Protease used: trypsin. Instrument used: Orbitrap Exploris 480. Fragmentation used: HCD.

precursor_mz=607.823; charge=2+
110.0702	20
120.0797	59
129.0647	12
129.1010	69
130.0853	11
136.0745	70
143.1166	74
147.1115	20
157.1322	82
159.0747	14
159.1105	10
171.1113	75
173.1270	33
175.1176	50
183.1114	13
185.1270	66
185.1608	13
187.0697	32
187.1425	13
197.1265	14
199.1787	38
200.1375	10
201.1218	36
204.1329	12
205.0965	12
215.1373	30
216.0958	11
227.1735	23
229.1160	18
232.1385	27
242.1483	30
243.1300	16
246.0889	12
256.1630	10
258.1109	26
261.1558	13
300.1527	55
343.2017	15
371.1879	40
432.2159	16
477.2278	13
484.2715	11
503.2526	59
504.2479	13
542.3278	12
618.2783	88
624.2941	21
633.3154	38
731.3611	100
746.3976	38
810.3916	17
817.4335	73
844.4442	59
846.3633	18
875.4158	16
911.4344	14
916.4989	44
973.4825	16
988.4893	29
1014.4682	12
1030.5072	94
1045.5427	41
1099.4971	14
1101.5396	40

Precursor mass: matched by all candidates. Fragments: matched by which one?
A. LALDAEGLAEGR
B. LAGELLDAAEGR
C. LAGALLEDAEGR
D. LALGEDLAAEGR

The peptide is LAGELLDAAEGR (B). Count of matched b and y ions: 8 for A, 14 for B, 8 for C and 9 for D.

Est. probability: 0.99
Ion assignments:
- y1, 175.1176
- y2, 232.1385
- y4, 432.2159
- y5, 503.2526
- y6, 618.2783
- y7, 731.3611
- y8, 844.4442
- y9, 973.4825
- y10, 1030.5072
- y11, 1101.5396
- b2, 185.1270
- b3, 242.1483
- b4, 371.1879
- b5, 484.2715
- a2, 157.1322
- int. GEL, 300.1527